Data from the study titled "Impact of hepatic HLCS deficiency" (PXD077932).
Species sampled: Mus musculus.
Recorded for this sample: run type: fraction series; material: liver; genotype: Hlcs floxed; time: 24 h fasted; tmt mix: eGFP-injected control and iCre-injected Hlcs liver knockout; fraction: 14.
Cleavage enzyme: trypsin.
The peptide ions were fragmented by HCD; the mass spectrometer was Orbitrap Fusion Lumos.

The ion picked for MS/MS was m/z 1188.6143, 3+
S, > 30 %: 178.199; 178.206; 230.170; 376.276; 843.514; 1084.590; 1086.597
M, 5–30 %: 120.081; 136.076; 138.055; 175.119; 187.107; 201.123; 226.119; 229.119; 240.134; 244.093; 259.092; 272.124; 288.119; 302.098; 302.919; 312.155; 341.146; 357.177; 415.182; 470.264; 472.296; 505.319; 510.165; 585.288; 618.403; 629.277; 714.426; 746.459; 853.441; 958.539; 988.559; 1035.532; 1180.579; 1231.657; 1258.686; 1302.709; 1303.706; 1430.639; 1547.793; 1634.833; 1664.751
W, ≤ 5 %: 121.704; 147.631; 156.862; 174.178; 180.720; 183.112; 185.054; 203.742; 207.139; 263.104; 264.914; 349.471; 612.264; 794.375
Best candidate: EEVGDVSILVNNAGVVYTADLFATQDPQIEK[TMT6plex]
Reliability: 0.90
PTMs: a TMT 6/10/11-plex tag on K31
Matched intensity: 41%
Protein match: Estradiol 17-beta-dehydrogenase 11 (Hsd17b11, Q9EQ06)
Species: Mus musculus
Measured neutral mass: 3562.821 Da
Residues the ladder does not order: V3-G4, D5-V6, S7-F22, A23-T24
Peak identities:
376.276: y1
505.319: y2
618.403: y3
746.459: y4
843.514: y5
958.539: y6
1086.597: y7
1258.686: y9
259.092: b2
415.182: b4
629.277: b6
272.124: int(VGD)
288.119: int(TAD)
341.146: int(QDP)
120.081: Imm-F
136.076: Imm-Y
230.170: tag ion